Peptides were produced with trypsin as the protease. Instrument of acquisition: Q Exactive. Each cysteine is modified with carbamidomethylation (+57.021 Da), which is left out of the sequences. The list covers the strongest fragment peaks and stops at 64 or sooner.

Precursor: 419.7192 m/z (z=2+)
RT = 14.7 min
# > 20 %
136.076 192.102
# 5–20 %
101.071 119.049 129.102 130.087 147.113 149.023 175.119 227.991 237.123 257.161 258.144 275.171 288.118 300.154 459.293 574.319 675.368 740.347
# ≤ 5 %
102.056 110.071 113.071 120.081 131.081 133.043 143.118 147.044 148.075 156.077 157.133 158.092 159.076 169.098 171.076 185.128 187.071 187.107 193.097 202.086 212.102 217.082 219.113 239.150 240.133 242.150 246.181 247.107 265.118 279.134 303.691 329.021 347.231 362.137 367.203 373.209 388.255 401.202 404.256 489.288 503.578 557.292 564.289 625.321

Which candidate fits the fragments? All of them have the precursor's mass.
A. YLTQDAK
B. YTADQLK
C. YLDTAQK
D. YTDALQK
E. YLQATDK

Choice D (YTDALQK). Matching the b and y ions to the spectrum gives 2 for A, 5 for B, 3 for C, 7 for D and 2 for E.

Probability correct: 99%
Marked peaks:
m/z 101.071: imm(Q)
m/z 129.102: y1-18
m/z 130.087: y1-17
m/z 136.076: imm(Y)
m/z 147.113: y1
m/z 157.133: AL-28 internal
m/z 159.076: DA-28 internal
m/z 185.128: AL internal
m/z 187.071: DA internal
m/z 217.082: TD internal
m/z 237.123: a2
m/z 242.150: LQ internal
m/z 247.107: b2-18
m/z 257.161: y2-18
m/z 258.144: y2-17
m/z 265.118: b2
m/z 275.171: y2
m/z 288.118: TDA internal
m/z 300.154: DAL internal
m/z 362.137: b3-18
m/z 388.255: y3
m/z 401.202: TDAL internal
m/z 459.293: y4
m/z 557.292: y5-17
m/z 574.319: y5
m/z 675.368: y6